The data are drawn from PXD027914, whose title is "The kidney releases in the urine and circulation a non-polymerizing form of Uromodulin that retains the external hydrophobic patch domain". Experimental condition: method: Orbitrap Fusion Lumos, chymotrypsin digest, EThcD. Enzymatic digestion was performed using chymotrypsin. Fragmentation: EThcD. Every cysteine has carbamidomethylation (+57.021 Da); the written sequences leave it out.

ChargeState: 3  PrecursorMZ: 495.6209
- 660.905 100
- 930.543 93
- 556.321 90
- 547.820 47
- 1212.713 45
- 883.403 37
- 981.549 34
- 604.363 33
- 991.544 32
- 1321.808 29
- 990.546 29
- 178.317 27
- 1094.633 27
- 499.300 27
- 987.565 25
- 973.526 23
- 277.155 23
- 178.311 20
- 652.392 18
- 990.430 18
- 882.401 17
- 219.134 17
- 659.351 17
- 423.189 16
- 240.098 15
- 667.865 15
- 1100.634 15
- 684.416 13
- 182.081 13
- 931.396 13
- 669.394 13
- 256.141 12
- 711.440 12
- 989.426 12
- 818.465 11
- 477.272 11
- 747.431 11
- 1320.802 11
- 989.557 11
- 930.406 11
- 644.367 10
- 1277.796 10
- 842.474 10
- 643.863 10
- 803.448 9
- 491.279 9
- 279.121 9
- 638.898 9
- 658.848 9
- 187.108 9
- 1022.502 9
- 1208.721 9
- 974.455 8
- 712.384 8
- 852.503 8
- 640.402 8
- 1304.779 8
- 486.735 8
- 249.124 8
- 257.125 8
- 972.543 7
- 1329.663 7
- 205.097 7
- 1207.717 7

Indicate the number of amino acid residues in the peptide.
13 amino acid residues.

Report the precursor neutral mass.
1483.841 Da, found by subtracting 1.00728 from the m/z and multiplying the difference by 3.

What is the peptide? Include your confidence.
QQKPGKAPELLIY (99%)

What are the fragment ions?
{"c12++": 660.905, "z8": 930.543, "c5": 556.321, "c10++": 547.820, "z11": 1212.713, "c9": 981.549, "c11++": 604.363, "c10": 1094.633, "c4": 499.300, "z9": 987.565, "y2-H2O": 277.155, "b12++": 652.392, "b2-NH3": 240.098, "y10": 1100.634, "c6": 684.416, "y1": 182.081, "y7": 818.465, "y6": 747.431, "c12": 1320.802, "c9++": 491.279, "c11 isotope": 1208.721, "c8": 852.503, "b2": 257.125, "c11": 1207.717}

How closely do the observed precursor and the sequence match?
Taking 495.6206 as the calculated m/z, the error equals +0.7 ppm.